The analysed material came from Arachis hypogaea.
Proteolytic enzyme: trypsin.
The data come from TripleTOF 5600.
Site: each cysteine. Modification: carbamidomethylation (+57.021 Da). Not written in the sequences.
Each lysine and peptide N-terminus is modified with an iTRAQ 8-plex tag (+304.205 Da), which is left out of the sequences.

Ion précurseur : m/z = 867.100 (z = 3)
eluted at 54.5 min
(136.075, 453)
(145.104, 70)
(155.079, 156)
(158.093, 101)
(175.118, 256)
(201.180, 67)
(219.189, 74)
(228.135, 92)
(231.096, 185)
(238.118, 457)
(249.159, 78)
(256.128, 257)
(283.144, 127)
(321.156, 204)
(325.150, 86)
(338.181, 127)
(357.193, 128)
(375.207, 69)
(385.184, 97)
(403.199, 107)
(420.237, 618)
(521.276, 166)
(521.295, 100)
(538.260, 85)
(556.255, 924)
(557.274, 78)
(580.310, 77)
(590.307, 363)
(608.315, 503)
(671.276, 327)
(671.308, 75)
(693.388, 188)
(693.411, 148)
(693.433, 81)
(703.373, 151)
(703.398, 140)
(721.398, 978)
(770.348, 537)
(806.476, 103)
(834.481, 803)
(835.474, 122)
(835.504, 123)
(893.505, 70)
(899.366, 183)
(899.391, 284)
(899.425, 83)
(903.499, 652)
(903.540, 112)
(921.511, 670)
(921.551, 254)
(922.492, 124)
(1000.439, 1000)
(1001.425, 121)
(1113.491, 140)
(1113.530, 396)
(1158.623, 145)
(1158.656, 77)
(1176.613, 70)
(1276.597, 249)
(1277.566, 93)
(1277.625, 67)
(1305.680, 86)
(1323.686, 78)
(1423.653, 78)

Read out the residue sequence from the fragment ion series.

A neutral mass of 2598.278 Da follows from the precursor at m/z 867.100 with charge 3+.

The y ladder begins at 19.018 (water plus a proton) and is read from the C-terminus:
y1 175.118: +156.100 = R
y2 338.181: +163.063 = Y
y4 556.255: +218.074 = a gap (could be A + M(+15.99), or M + S, in either order)
y5 671.276: +115.021 = D
y6 770.348: +99.072 = V
y7 899.391: +129.043 = E
y8 1000.439: +101.048 = T
y9 1113.530: +113.091 = L/I
y10 1276.597: +163.067 = Y
y11 1423.653: +147.056 = F
Between the last y ion and the whole peptide (MH+): 1175.63 = an unassigned stretch

b series read N-terminus first; origin at a proton (1.007):
b1 420.237: +419.230 = D with the terminal +304.21
b2 521.295: +101.058 = T
b3 608.315: +87.020 = S
b4 721.398: +113.083 = L/I
b5 834.481: +113.083 = L/I
b6 921.511: +87.030 = S
b ion 1323.686: +402.175 = an unassigned stretch

Between the cleavages of b 921.511 and y 1423.653, by the precursor mass: 255.13 = an unassigned stretch

These steps get as far as DTSLLS{255.13}FYLTEVD{218.074}YR, leaving the gaps open. Any L could be I.

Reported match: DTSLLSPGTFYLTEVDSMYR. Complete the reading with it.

255.13 = PGT (calculated 255.122)
218.074 = SM (calculated 218.073)
Whole peptide: calculated 2598.283 Da, measured 2598.278.

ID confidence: 0.99
Peak annotations: 136.075 (Imm-Y); 155.079 (int(PG)); 158.093 (y1-NH3); 175.118 (y1); 231.096 (int(TE)); 238.118 (int(PGT-H2O)); 256.128 (int(PGT)); 321.156 (y2-NH3); 338.181 (y2); 403.199 (int(PGTF)); 420.237 (b1); 521.295 (b2); 556.255 (y4); 557.274 (y9²⁺); 590.307 (b3-H2O); 608.315 (b3); 671.276 (y5); 693.411 (a4); 703.398 (b4-H2O); 721.398 (b4); 770.348 (y6); 834.481 (b5); 899.391 (y7); 903.499 (b6-H2O); 921.511 (b6); 1000.439 (y8); 1113.530 (y9); 1158.623 (b9-H2O); 1276.597 (y10); 1305.680 (b10-H2O); 1323.686 (b10); 1423.653 (y11)